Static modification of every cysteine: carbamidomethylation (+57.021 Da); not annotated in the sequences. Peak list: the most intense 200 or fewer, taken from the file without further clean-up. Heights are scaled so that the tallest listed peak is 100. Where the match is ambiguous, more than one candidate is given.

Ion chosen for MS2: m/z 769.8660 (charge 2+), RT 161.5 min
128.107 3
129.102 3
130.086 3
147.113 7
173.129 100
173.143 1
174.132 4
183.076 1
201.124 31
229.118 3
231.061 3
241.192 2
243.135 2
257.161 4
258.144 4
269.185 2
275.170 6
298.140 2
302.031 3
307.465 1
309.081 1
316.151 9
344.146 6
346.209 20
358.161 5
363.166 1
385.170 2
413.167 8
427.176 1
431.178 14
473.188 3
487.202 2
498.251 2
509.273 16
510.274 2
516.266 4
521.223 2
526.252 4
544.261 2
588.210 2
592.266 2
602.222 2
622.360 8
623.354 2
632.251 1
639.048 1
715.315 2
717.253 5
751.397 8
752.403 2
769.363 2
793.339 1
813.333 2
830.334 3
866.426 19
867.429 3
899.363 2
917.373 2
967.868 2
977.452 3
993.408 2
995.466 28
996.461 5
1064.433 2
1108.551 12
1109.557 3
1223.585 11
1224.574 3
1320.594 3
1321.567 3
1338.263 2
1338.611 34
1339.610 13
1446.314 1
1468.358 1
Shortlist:
1) SIDDLEDELYAQK | 0.99
Chemical formula: C66H103N15O27 | Monoisotopic mass: 1537.7148 Da | Precursor mass error: +1.7 ppm | Backbone bonds with an ion: 11 of 12 | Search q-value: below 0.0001 | Protein: Tropomyosin alpha-1 chain (TPM1, P09493) | Protein positions: 252-264 | Organism: Homo sapiens | Neutral mass: 1537.717 Da
Peak assignments: a2 at 173.129; y11 at 1338.611; b2 at 201.124; y8 at 995.466; y3 at 346.209; y7 at 866.426; y4 at 509.273; b4 at 431.178; y11 M+1 at 1339.610; y9 at 1108.551; y10 at 1223.585; b3 at 316.151; y5 at 622.360; y6 at 751.397; b4-H2O at 413.167; y1 at 147.113; y2 at 275.170; int(IDD) at 344.146; y8 M+1 at 996.461; int(DLE) at 358.161; b5-H2O at 526.252; a5 at 516.266; a2 M+1 at 174.132; y2-H2O at 257.161; y2-NH3 at 258.144; int(DD) at 231.061; int(DDLE) at 473.188; y8-H2O at 977.452; y9 M+1 at 1109.557; int(ID) at 229.118; y7 M+1 at 867.429; y1-NH3 at 130.086; y1-H2O at 129.102; y11-H2O at 1320.594; y11-NH3 at 1321.567; int(LEDE) at 487.202; int(LE) at 243.135; b8-H2O at 899.363; b5 at 544.261; y4 M+1 at 510.274; b8 at 917.373; int(DELY) at 521.223; y6 M+1 at 752.403; b3-H2O at 298.140; int(YAQ) at 363.166

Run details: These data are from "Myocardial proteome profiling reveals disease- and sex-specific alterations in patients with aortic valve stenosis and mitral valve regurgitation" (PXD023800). In terms of species, the sample is from Homo sapiens. Conditions of this sample: run type: pooled QC; method: Q Exactive HF-X, label-free data-dependent acquisition, unfractionated. Enzymatic digestion was performed using trypsin. Fragmented using HCD.